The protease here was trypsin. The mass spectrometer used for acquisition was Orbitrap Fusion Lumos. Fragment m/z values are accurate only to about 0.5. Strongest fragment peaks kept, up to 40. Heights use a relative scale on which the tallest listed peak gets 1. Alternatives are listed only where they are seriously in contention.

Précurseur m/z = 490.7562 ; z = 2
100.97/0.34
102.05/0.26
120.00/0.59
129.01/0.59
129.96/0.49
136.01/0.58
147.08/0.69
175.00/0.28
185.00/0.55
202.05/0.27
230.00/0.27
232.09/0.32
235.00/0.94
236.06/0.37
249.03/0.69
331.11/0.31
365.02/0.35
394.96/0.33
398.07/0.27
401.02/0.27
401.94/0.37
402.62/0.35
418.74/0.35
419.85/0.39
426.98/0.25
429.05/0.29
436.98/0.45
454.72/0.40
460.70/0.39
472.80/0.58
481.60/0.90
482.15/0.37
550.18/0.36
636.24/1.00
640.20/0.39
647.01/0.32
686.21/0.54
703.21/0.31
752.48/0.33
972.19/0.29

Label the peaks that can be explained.
- y1+ +K, 147.08
- y3+ +AL, 331.11
- y4+ +A, 401.94
- y6+ +FS, 636.24
- y8++ +TD, 426.98
- b2+ +QT, 230.00
- y1-H2O+, 129.01
- a1+, 100.97
- a2+, 202.05
- prec-H2O++, 481.60
- imm F, 120.00

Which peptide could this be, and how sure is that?
QTDFSAALK
Assignment confidence: 0.99
Alternative assignments: none close